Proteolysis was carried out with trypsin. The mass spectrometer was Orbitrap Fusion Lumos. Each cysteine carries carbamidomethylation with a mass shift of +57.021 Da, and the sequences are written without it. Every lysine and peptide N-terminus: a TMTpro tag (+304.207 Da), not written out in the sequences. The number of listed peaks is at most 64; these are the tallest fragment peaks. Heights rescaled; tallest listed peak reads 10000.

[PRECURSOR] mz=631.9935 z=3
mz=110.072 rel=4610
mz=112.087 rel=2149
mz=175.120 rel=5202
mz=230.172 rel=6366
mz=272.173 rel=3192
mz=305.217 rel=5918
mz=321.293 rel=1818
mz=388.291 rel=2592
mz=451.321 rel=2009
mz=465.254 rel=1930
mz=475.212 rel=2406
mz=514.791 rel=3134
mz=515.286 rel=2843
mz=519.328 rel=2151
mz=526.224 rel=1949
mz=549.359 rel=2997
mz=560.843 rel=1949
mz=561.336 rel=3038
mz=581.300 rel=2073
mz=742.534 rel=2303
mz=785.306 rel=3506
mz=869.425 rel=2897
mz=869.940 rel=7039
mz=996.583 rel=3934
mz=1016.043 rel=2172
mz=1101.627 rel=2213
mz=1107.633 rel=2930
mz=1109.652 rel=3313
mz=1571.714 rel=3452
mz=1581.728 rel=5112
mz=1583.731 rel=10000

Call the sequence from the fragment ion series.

Precursor m/z 631.9935 at 3+ works out to 1892.959 Da neutral mass.

Here is the y series, read from the C-terminus and starting from water plus a proton (19.018):
y1 175.120: +156.102 = R
y2 272.173: +97.053 = P
y ion 996.583: +724.410 = a gap (residues unknown)
y ion 1109.652: +113.069 = L/I
From: last y ion; to: whole peptide (MH+); difference: 784.31 = a gap (residues unknown)

b ladder (N-terminus first), start = proton (1.007):
b1 465.254: +464.247 = C(+57.02) with the terminal +304.21
b3 785.306: +320.052 = possibly C(+57.02) + C(+57.02)

These singly charged ions give only part of the sequence: C[gap 320.052]L[gap 724.410]PR. Any L could be I.

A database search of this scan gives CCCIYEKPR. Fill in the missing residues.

C[Carbamidomethyl]C[Carbamidomethyl] accounts for the 320.052 gap (calc. 320.061).
YEK[TMTpro] accounts for the 724.410 gap (calc. 724.408).
Total: 1892.956 Da calculated, 1892.959 Da from the precursor.

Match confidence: 0.99
Labelled peaks:
m/z 175.120: y1
m/z 272.173: y2
m/z 996.583: y5
m/z 1109.652: y6
m/z 465.254: b1
m/z 785.306: b3
m/z 112.087: Imm-R-NH3
m/z 305.217: tag ion